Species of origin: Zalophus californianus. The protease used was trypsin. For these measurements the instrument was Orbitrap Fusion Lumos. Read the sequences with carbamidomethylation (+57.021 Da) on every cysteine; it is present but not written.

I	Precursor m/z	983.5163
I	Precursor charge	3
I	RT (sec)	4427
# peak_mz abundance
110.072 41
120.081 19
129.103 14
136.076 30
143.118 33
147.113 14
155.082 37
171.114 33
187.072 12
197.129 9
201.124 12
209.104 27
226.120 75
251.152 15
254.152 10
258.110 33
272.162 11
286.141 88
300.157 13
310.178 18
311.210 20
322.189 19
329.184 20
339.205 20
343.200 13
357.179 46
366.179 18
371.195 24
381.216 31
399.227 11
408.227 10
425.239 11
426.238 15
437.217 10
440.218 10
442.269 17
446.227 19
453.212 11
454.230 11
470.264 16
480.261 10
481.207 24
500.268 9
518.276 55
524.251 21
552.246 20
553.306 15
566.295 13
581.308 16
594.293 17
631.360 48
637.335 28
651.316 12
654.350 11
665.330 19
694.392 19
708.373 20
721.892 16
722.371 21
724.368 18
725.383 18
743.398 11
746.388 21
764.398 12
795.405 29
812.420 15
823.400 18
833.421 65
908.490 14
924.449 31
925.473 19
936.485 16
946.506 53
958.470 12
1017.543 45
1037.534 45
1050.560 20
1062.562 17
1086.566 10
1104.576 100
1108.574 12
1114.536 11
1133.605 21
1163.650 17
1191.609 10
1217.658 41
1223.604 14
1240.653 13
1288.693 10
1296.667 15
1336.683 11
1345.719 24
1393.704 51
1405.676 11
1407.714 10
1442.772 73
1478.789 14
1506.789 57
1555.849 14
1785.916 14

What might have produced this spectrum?
VADALTTAVAHIDDLPGALSALSDLHAYK (99%)

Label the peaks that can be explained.
mz,ion
110.07,immonium H
129.10,y1-H2O+
136.08,immonium Y
143.12,a2+
147.11,y1+
155.08,int. PG
171.11,b2+
187.07,int. AD
201.12,int. LS
209.10,int. AH
226.12,int. PGA
251.15,int. HI
254.15,int. TAV-H2O
258.11,int. ADA
272.16,int. TAV
286.14,b3+
300.16,int. DAL
310.18,y2+
322.19,int. AHI
329.18,a4+
339.21,int. LPGA
343.20,int. TAVA
357.18,b4+
366.18,int. HID
371.20,int. ADAL
381.22,y3+
426.24,int. PGALS
437.22,int. AHID
442.27,a5+
453.21,int. SDLH
470.26,b5+
481.21,int. HIDD
500.27,y9-H2O++
518.28,y4+
553.31,b6-H2O+
631.36,y5+
654.35,b7-H2O+
721.89,y14++
725.38,b8-H2O+
743.40,b8+
746.39,y6+
833.42,y7+
946.51,y8+
1017.54,y9+
1050.56,b11+
1086.57,y10-H2O+
1104.58,y10+
1163.65,b12+
1217.66,y11+
1288.69,y12+
1345.72,y13+
1393.70,b14+
1442.77,y14+
1478.79,a15+
1506.79,b15+
1555.85,y15+
1785.92,y17+

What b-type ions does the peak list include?
b2, b3, b4, b5, b8, b11, b12, b14 and b15.